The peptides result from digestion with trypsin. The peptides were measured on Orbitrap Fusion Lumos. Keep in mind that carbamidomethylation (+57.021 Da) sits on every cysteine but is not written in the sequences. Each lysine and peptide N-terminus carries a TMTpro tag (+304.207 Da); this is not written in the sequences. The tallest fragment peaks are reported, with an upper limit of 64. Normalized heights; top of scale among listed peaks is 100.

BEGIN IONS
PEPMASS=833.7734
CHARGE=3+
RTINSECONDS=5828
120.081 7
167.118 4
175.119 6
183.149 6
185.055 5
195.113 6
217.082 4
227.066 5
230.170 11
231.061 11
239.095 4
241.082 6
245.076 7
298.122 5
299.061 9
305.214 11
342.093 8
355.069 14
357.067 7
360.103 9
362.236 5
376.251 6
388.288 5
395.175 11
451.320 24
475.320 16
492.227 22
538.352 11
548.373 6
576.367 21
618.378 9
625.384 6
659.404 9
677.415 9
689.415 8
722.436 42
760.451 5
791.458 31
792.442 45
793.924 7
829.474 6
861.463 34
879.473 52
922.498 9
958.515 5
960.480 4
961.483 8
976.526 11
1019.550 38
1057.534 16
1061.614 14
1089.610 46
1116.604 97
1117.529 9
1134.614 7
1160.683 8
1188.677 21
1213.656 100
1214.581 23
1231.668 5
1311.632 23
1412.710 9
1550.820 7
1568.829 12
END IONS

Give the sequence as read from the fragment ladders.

Precursor m/z 833.7734, charge 3+, neutral mass 2498.298 Da.

With water plus a proton (19.018) as the starting point, the y ladder from the C-terminus reads:
y1 451.320: +432.302 = K(+304.21)
y2 538.352: +87.032 = S
y3 625.384: +87.032 = S
y4 722.436: +97.052 = P
y ion 1117.529: +395.093 = a stretch that the mass alone does not identify
y ion 1214.581: +97.052 = P
y ion 1311.632: +97.051 = P
Mass difference, last y ion to MH+: 1187.67 = a stretch that the mass alone does not identify

We read the b series from the N-terminus, starting from a proton (1.007):
b1 362.236: +361.229 = G with the terminal +304.21
b2 475.320: +113.084 = L/I
b3 576.367: +101.047 = T
b4 677.415: +101.048 = T
b5 792.442: +115.027 = D
b6 879.473: +87.031 = S
b7 976.526: +97.053 = P
b8 1089.610: +113.084 = L/I
b9 1188.677: +99.067 = V

That gives GLTTDSPLVPP(395.093 Da)PSSK; these steps do not settle the rest. Read L as L or I.

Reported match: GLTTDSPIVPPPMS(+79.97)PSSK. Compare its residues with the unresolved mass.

PMS(+79.97) weighs 395.092, for the gap of 395.093.
Whole peptide: calculated 2498.299 Da, measured 2498.298.

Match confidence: almost certain, 99%
Fragment ions: 167.118: int. PP-CO; 195.113: int. PP; 217.082: int. TD; 305.214: whole tag; 362.236: b1; 451.320: y1; 475.320: b2; 538.352: y2; 548.373: a3; 576.367: b3; 625.384: y3; 659.404: b4-H2O; 677.415: b4; 722.436: y4; 791.458: y5-H3PO4; 792.442: b5; 861.463: b6-H2O; 879.473: b6; 922.498: y6-H3PO4; 958.515: b7-H2O; 976.526: b7; 1019.550: y7-H3PO4; 1061.614: a8; 1089.610: b8; 1116.604: y8-H3PO4; 1117.529: y7; 1160.683: a9; 1188.677: b9; 1213.656: y9-H3PO4; 1214.581: y8; 1311.632: y9